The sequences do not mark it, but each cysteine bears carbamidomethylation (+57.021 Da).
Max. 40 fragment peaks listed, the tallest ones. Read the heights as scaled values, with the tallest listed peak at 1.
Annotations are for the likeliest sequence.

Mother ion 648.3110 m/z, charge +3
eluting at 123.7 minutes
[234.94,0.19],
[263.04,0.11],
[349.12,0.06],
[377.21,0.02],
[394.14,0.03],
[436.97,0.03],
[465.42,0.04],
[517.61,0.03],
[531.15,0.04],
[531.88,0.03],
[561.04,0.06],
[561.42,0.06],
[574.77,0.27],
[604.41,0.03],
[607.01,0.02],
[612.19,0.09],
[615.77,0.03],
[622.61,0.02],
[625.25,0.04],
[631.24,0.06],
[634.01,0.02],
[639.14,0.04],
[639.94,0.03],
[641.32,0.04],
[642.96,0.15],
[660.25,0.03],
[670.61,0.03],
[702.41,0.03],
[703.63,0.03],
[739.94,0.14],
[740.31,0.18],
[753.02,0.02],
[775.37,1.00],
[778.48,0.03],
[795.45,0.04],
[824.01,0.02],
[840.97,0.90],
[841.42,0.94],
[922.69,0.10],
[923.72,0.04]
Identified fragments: 775.37: y15 2+ | 840.97: y16 2+ | 574.77: y11 2+ | 740.31: y14 2+ | 263.04: b2 | 922.69: y17 2+ | 795.45: b7 | 465.42: b4 | 625.25: b5 | 394.14: b3
Peptide: VYMACGISGSFQHMGGIK (high)
Modified residues: only the fixed ones; Chemical formula: C84H131N23O24S3; Calculated mass: 1941.8899 Da; Precursor mass error: +10.9 ppm; Backbone bonds with an ion: 6 of 17; Measured neutral mass: 1941.911 Da; Stretches of unproven order: G6-I7, S8-K18

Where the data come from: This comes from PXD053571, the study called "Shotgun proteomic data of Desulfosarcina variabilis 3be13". The sample comes from Desulfosarcina variabilis str. Montpellier. The protease here was trypsin. The experiment used Bruker Daltonics amaZon series as its mass spectrometer. Fragment m/z values are accurate only to about 0.5.